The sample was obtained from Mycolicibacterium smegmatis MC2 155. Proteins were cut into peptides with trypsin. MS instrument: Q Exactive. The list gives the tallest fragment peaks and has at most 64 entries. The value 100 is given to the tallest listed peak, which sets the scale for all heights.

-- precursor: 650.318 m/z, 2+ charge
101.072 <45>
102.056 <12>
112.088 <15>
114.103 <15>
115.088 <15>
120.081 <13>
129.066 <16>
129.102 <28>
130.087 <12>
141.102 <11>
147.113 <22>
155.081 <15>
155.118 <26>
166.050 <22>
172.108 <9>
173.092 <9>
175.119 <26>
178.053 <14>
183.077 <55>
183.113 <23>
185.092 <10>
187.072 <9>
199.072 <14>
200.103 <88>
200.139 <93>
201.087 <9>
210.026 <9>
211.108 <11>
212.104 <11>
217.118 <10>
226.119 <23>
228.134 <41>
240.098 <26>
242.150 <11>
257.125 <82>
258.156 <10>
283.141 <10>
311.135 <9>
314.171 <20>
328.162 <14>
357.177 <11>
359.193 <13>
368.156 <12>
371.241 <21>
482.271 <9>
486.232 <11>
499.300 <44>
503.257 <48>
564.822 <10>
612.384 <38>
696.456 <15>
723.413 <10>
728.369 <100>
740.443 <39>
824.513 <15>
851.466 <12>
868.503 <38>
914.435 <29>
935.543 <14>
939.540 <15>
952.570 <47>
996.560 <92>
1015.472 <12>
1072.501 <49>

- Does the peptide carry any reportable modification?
  The answer is no.

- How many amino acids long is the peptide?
  Length: 13 residues.

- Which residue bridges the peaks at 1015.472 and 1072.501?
  The distance between the peaks is 57.029, which fits the residue mass of glycine (G), 57.021.

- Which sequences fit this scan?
    NLGTGEPQPSGSR (99%)

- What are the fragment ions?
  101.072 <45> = imm(Q)
102.056 <12> = imm(E)
112.088 <15> = imm(R-NH3)
114.103 <15> = ?
115.088 <15> = ?
120.081 <13> = ?
129.066 <16> = ?
129.102 <28> = ?
130.087 <12> = ?
141.102 <11> = ?
147.113 <22> = ?
155.081 <15> = ?
155.118 <26> = ?
166.050 <22> = ?
172.108 <9> = ?
173.092 <9> = ?
175.119 <26> = y1
178.053 <14> = ?
183.077 <55> = ?
183.113 <23> = ?
185.092 <10> = ?
187.072 <9> = ?
199.072 <14> = ?
200.103 <88> = ?
200.139 <93> = a2
201.087 <9> = ?
210.026 <9> = ?
211.108 <11> = b2-NH3
212.104 <11> = ?
217.118 <10> = ?
226.119 <23> = ?
228.134 <41> = b2
240.098 <26> = ?
242.150 <11> = ?
257.125 <82> = ?
258.156 <10> = ?
283.141 <10> = ?
311.135 <9> = ?
314.171 <20> = ?
328.162 <14> = ?
357.177 <11> = ?
359.193 <13> = ?
368.156 <12> = ?
371.241 <21> = ?
482.271 <9> = ?
486.232 <11> = y5-NH3
499.300 <44> = ?
503.257 <48> = y5
564.822 <10> = ?
612.384 <38> = ?
696.456 <15> = ?
723.413 <10> = ?
728.369 <100> = y7
740.443 <39> = ?
824.513 <15> = ?
851.466 <12> = ?
868.503 <38> = ?
914.435 <29> = y9
935.543 <14> = ?
939.540 <15> = ?
952.570 <47> = ?
996.560 <92> = ?
1015.472 <12> = y10
1072.501 <49> = y11